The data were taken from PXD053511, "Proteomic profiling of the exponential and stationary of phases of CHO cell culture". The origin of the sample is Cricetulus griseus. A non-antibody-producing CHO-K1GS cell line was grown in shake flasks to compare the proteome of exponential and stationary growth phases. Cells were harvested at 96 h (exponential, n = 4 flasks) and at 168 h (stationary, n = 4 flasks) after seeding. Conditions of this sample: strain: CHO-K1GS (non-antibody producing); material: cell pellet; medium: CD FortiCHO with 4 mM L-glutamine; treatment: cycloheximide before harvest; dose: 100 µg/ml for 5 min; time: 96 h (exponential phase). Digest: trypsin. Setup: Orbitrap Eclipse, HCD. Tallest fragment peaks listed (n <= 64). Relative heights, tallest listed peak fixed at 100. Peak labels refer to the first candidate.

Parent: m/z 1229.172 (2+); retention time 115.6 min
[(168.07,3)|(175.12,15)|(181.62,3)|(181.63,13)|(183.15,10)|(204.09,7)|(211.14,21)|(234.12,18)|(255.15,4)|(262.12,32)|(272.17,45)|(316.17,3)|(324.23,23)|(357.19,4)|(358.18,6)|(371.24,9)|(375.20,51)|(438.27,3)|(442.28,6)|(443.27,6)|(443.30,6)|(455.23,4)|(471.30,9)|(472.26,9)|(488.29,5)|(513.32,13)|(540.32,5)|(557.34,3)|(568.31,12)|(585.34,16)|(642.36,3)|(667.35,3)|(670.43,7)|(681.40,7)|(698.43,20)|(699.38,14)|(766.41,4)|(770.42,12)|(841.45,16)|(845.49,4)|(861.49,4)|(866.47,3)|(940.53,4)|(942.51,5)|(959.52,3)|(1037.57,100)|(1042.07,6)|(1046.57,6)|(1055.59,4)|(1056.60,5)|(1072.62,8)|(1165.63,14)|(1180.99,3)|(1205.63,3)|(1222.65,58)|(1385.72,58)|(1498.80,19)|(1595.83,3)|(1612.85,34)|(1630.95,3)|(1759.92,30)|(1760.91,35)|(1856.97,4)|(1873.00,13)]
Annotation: {"y1": 175.12, "int LP-CO": 183.15, "int LP": 211.14, "a2": 234.12, "y2-NH3": 255.15, "b2": 262.12, "y2": 272.17, "int LPI": 324.23, "b3-H2O": 357.19, "b3-NH3": 358.18, "y3": 371.24, "b3": 375.20, "y4": 442.28, "b4-NH3": 455.23, "int FLPI": 471.30, "b4": 472.26, "int ILFN": 488.29, "y5": 513.32, "a5": 557.34, "b5-NH3": 568.31, "b5": 585.34, "y6": 642.36, "a6": 670.43, "b6-NH3": 681.40, "b6": 698.43, "y7": 699.38, "y8": 770.42, "y9": 841.45, "b7": 845.49, "y10": 940.53, "b8-NH3": 942.51, "y11": 1037.57, "y20(2+)": 1042.07, "b9-NH3": 1055.59, "b9-NH3 iso1": 1056.60, "b9": 1072.62, "y12": 1165.63, "y13-NH3": 1205.63, "y13": 1222.65, "y14": 1385.72, "y15": 1498.80, "y16-NH3": 1595.83, "y16": 1612.85, "y17": 1759.92, "y17 iso1": 1760.91, "y18": 1873.00}
Best hit: NFLPILFNLYGQPVAAGEAAVPR
Reliability: secure, 99%
PTMs: none
Elemental formula: C116H177N29O30
Monoisotopic mass: 2456.3216 Da
Matched intensity: 91%
Bond coverage: 21 of 22
Neutral mass: 2456.329 Da